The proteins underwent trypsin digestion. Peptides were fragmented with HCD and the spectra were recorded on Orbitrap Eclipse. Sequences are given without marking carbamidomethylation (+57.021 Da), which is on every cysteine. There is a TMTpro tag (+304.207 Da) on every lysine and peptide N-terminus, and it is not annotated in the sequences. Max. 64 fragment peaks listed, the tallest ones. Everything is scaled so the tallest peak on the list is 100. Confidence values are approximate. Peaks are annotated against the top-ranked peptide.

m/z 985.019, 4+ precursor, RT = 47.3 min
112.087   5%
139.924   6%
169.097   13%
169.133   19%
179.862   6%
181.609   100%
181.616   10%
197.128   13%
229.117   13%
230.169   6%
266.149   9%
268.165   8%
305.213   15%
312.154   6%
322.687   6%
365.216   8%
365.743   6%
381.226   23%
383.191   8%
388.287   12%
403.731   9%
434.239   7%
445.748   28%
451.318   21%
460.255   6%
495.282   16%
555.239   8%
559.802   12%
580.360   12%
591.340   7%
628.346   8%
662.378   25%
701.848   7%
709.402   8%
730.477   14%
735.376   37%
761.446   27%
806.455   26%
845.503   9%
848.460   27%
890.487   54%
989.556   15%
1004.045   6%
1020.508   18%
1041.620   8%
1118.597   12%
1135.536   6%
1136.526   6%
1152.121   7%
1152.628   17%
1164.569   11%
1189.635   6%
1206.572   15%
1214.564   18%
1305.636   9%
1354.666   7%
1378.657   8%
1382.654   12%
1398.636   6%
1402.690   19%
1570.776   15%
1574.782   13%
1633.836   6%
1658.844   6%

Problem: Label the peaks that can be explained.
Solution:
451.318 → y(1)
580.360 → y(2)
709.402 → y(3)
806.455 → y(4)
403.731 → y(4)++
1164.569 → y(8)
1378.657 → y(10)
1574.782 → y(12)
1004.045 → y(13)++
1152.628 → y(16)++
591.340 → b(3)
662.378 → b(4)
761.446 → b(5)
890.487 → b(6)
989.556 → b(7)
1118.597 → b(8)
1189.635 → b(9)
312.154 → int. PVD
730.477 → int. PTVK
305.213 → cleaved tag

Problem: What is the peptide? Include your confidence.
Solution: QGTAVEVEAESLDPTVKPVDVGGDEPEEK
Confidence: 0.99

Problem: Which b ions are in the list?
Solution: b3, b4, b5, b6, b7, b8 and b9.

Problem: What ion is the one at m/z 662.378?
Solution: Ion b(4) is the peak at m/z 662.378: the first 4 residues (QGTA), charge 1+.

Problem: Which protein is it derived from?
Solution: Nuclear autoantigenic sperm protein (NASP, P49321), residues 289 to 317.